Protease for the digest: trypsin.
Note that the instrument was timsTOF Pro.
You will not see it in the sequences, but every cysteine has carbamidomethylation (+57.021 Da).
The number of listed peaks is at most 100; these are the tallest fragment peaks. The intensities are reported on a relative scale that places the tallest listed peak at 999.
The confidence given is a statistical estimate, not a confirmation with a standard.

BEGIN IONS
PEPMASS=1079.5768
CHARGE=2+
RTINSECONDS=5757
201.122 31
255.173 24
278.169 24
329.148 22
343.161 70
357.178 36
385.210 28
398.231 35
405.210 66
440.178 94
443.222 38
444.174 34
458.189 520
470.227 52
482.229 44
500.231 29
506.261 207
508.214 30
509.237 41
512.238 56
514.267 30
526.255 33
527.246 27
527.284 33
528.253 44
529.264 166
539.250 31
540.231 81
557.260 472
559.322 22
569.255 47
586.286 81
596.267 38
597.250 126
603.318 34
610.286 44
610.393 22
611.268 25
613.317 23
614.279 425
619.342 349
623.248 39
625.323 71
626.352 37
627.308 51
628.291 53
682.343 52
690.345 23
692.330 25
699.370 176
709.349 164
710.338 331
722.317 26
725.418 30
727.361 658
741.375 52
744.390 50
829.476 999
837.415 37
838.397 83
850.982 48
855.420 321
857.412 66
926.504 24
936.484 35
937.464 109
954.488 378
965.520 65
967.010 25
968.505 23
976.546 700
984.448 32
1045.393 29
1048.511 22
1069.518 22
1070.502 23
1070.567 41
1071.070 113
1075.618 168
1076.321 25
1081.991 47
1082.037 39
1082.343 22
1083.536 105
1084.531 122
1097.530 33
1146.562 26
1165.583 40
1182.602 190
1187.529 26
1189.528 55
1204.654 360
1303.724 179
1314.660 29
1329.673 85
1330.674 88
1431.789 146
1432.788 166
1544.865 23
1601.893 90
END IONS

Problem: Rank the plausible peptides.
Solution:
1) DLNDVGIQVEVFPILTETR (0.99)

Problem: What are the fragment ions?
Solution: 405.210 y3, 506.261 y4, 619.342 y5, 829.476 y7, 976.546 y8, 1075.618 y9, 1204.654 y10, 1303.724 y11, 1431.789 y12, 1544.865 y13, 1601.893 y14, 850.982 y15^2, 965.520 y17^2, 343.161 b3, 458.189 b4, 557.260 b5, 614.279 b6, 727.361 b7, 855.420 b8, 954.488 b9, 1083.536 b10, 1182.602 b11, 1329.673 b12, 440.178 b4-H2O, 539.250 b5-H2O, 540.231 b5-NH3, 596.267 b6-H2O, 597.250 b6-NH3, 709.349 b7-H2O, 710.338 b7-NH3, 837.415 b8-H2O, 838.397 b8-NH3, 936.484 b9-H2O, 937.464 b9-NH3, 1165.583 b11-NH3, 201.122 a2, 529.264 a5, 586.286 a6, 699.370 a7, 1070.567 precursor-H2O^2, 1071.070 precursor-NH3^2, 329.148 internal-NDV, 357.178 internal-QVE, 385.210 internal-DVGI, 1084.531 b10 iso1, 1330.674 b12 iso1, 1432.788 y12 iso1

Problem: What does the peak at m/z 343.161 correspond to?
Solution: What appears at m/z 343.161 is b3, namely the first 3 residues (DLN), charge 1+.

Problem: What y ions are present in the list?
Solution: y3, y4, y5, y7, y8, y9, y10, y11, y12, y13, y14, y15 and y17.

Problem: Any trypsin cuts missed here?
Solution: Zero.

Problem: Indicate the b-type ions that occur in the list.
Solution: b3, b4, b5, b6, b7, b8, b9, b10, b11 and b12.